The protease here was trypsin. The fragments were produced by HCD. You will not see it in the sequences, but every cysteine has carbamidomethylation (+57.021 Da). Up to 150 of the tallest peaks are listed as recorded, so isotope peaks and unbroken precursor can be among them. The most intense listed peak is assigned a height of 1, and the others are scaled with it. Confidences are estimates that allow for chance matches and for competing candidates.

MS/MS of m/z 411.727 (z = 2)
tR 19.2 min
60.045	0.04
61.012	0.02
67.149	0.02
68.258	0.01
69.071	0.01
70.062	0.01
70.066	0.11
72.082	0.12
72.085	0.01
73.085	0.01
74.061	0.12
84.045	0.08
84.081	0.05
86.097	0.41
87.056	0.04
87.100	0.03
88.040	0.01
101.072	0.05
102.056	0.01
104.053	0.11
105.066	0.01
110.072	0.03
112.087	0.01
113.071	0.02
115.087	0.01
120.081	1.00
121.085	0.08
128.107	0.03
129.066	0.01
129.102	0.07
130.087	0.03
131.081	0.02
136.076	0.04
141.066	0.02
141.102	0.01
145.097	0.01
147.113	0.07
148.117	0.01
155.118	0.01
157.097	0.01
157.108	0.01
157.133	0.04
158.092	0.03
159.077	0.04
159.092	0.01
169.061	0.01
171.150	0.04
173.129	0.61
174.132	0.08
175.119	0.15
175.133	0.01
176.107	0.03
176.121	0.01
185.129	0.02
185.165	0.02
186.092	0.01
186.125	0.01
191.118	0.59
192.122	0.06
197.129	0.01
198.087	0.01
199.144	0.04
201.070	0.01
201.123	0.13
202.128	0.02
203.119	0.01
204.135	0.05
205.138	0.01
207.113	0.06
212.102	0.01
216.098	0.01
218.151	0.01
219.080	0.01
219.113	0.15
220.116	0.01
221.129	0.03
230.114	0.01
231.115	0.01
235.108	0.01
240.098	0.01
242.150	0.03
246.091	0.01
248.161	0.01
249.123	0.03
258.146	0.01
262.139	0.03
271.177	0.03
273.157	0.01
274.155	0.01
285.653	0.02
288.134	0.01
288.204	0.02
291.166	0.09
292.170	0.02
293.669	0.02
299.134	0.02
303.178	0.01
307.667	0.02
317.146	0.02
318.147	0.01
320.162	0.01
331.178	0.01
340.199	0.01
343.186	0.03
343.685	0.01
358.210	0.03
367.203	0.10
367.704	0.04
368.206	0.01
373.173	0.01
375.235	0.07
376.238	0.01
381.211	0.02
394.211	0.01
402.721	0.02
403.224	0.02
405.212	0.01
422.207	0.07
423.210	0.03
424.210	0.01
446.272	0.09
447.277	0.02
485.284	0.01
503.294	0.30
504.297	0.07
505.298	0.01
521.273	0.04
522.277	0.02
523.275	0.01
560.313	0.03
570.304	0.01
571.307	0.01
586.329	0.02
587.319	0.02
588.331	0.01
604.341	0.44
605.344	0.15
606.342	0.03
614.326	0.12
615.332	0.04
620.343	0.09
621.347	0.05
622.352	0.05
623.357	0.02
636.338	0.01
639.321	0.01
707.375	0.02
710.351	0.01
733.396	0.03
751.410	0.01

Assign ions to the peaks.
m/z 175.119: y1+
m/z 288.204: y2+
m/z 375.235: y3+
m/z 446.272: y4+
m/z 503.294: y5+
m/z 604.341: y6+
m/z 751.410: y7+
m/z 219.113: b2+
m/z 320.162: b3+
m/z 157.108: y1-H2O+
m/z 158.092: y1-NH3+
m/z 271.177: y2-NH3+
m/z 358.210: y3-NH3+
m/z 485.284: y5-H2O+
m/z 586.329: y6-H2O+
m/z 587.319: y6-NH3+
m/z 293.669: y6-H2O++
m/z 733.396: y7-H2O+
m/z 367.203: y7-H2O++
m/z 191.118: a2+
m/z 402.721: prec-H2O++
m/z 101.072: int(GA-CO)
m/z 129.066: int(GA)
m/z 131.081: int(TG-CO)
m/z 141.066: int(TG-H2O)
m/z 159.077: int(TG)
m/z 173.129: int(SI-CO)
m/z 198.087: int(GAS-H2O)
m/z 201.123: int(SI)
m/z 212.102: int(TGA-H2O)
m/z 216.098: int(GAS)
m/z 221.129: int(FT-CO)
m/z 230.114: int(TGA)
m/z 231.115: int(FT-H2O)
m/z 249.123: int(FT)
m/z 317.146: int(TGAS)
m/z 60.045: imm(S)
m/z 74.061: imm(T)
m/z 86.097: imm(L/I)
m/z 112.087: imm(R-NH3)
m/z 120.081: imm(F)
m/z 87.100: imm(L/I) isotope
m/z 121.085: imm(F) isotope
m/z 174.132: int(SI-CO) isotope
m/z 176.121: y1+ isotope
m/z 192.122: a2+ isotope
m/z 202.128: int(SI) isotope
m/z 220.116: b2+ isotope
m/z 367.704: y7-H2O++ isotope
m/z 368.206: y7-H2O++ 2nd isotope
m/z 376.238: y3+ isotope
m/z 403.224: prec-H2O++ isotope
m/z 447.277: y4+ isotope
m/z 504.297: y5+ isotope
m/z 505.298: y5+ 2nd isotope
m/z 605.344: y6+ isotope
m/z 606.342: y6+ 2nd isotope

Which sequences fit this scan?
1) AFTGASIR | 99%

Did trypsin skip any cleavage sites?
None present.

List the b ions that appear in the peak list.
b2 and b3.

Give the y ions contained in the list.
y1, y2, y3, y4, y5, y6 and y7.